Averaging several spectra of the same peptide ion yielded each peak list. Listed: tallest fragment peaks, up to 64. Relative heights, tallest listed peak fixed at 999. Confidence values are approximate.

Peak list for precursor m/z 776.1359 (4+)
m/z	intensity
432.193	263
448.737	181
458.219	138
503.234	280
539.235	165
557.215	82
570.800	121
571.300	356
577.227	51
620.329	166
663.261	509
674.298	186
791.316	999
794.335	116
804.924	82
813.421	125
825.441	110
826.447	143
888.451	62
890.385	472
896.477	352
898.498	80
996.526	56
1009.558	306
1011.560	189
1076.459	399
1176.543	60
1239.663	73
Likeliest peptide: IGVGTPATQALMVLDTGSDVVWVQC[Carbamidomethyl]APC[Carbamidomethyl]R (0.90)
Mods: carbamidomethylation on C25 and carbamidomethylation on C28
Calculated mass: 3100.5144 Da
Intensity explained: 61%
Bonds covered: 10 of 28
Order taken from the database: I1-Q9, M12-V13, L14-V21, P27-R29
Peak labels:
- y3, 432.193
- y4, 503.234
- y5, 663.261
- y6, 791.316
- y7, 890.385
- y8, 1076.459
- b9, 825.441
- b10, 896.477
- b11, 1009.558
- b13, 1239.663

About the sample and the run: This sample is of Zea mays origin. Fragmented by CID.